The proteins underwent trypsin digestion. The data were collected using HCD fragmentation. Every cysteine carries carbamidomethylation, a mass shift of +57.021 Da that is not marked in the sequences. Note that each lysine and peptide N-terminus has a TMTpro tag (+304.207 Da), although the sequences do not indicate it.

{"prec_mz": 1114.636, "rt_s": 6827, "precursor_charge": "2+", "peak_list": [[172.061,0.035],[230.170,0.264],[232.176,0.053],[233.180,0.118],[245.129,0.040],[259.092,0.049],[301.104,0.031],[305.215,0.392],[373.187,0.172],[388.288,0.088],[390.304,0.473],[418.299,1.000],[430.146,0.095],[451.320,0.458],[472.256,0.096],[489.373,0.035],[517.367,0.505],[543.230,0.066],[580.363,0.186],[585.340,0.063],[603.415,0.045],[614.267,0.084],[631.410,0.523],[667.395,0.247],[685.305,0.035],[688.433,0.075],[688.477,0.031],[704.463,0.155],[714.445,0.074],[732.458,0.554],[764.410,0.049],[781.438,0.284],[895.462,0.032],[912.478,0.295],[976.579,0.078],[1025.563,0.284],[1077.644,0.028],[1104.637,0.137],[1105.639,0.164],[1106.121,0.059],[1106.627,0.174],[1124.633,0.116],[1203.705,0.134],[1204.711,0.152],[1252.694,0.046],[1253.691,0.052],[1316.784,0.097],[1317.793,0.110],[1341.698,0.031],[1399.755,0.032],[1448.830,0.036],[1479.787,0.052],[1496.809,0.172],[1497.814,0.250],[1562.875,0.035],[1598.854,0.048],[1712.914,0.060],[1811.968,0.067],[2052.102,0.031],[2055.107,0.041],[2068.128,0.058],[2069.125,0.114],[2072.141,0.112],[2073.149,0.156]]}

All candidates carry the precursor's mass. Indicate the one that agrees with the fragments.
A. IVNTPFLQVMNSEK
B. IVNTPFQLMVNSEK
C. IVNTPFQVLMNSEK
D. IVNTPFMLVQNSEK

Candidate C, IVNTPFQVLMNSEK. Matching the b and y ions to the spectrum gives 14 for A, 14 for B, 18 for C and 12 for D.

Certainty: 99%
Fragment matches:
418.299: b_1
732.458: b_4
631.410: b_3
517.367: b_2
390.304: a_1
451.320: y_1
305.215: cleaved tag
912.478: y_5
781.438: y_4
1025.563: y_6
1497.814: y_10 isotope
667.395: y_3
580.363: y_2
1106.627: y_7-H2O
373.187: internal PFQ
1496.809: y_10
1105.639: precursor-H2O++
704.463: a_4
1204.711: b_8 isotope
1104.637: b_7
1203.705: b_8
1124.633: y_7
1317.793: b_9 isotope
1316.784: b_9
472.256: internal PFQV
976.579: b_6
714.445: b_4-H2O
585.340: internal PFQVL
1106.121: precursor-NH3++
1479.787: y_10-NH3
1253.691: y_8 isotope
764.410: y_4-NH3
1252.694: y_8
603.415: a_3
245.129: internal PF
489.373: a_2
1399.755: y_9